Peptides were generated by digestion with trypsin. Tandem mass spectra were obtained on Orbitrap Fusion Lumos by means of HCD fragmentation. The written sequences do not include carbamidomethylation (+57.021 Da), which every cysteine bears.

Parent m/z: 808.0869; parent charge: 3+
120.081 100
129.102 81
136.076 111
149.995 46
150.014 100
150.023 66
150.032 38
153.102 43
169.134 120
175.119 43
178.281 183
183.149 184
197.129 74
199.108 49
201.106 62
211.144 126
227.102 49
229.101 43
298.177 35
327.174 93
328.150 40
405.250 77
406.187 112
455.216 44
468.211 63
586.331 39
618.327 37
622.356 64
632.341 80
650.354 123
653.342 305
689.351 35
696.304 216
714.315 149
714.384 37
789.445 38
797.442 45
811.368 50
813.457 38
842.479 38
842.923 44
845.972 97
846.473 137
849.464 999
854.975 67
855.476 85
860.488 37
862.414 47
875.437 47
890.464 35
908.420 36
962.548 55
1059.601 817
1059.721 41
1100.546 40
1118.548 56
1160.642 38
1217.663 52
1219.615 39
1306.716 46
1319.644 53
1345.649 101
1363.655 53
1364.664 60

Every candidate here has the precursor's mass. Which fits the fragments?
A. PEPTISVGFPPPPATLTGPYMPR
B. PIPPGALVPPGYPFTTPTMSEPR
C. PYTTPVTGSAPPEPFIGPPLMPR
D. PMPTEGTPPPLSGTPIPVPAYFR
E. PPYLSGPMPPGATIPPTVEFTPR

D. Compare the matched b and y ions: 3 for A, 3 for B, 1 for C, 15 for D and 1 for E.

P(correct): 99%
Fragment matches:
120.081,Imm-F
136.076,Imm-Y
169.134,internal PV-CO
175.119,y1
183.149,internal PL-CO
197.129,internal PV
199.108,internal PT
201.106,a2
211.144,internal PL
229.101,b2
298.177,internal PLS
327.174,y5 2+
328.150,internal PTE
405.250,internal PPPL
653.342,y5
696.304,b7-H2O
714.315,b7
797.442,y15-H2O 2+
811.368,b8
845.972,y16-H2O 2+
846.473,y16-H2O 2+ isotope
849.464,y7
854.975,y16 2+
855.476,y16 2+ isotope
908.420,b9
962.548,y8
1059.601,y9
1100.546,b11-H2O
1118.548,b11
1160.642,y10
1217.663,y11
1345.649,b14-H2O
1363.655,b14
1364.664,b14 isotope